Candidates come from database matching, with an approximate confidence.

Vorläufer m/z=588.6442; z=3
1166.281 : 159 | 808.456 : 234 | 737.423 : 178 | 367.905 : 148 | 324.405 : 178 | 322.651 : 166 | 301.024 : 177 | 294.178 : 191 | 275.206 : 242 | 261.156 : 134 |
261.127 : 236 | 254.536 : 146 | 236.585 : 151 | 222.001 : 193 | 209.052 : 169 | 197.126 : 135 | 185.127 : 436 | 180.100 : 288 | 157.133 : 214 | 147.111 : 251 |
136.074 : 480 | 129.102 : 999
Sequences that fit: {"SGKDQQQALAFLSDKK": "probable, 90%"}
Modified residues: none
Calculated monoisotopic mass: 1762.9214 Da
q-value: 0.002
Neutral mass: 1762.911 Da
Order not shown by the fragments: S1-Q6, Q7-L9, F11-D14
Interpreted peaks: y1-H2O (129.102); y1 (147.111); y2 (275.206); y7 (808.456); y6 (737.423); b6^2 (322.651)

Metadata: In terms of species, the sample is from Nitrospira moscoviensis. Recorded for this sample: run type: fraction series; strain: M-1; genome: NZ_CP011801.1; material: cells; medium: NOB mineral salts medium with nitrite; setting: membrane bioreactor, steady state; extract: soluble protein fraction, high pH reversed-phase fractionated; fraction: high pH fraction 5. Cleavage enzyme: trypsin. The data come from Q Exactive.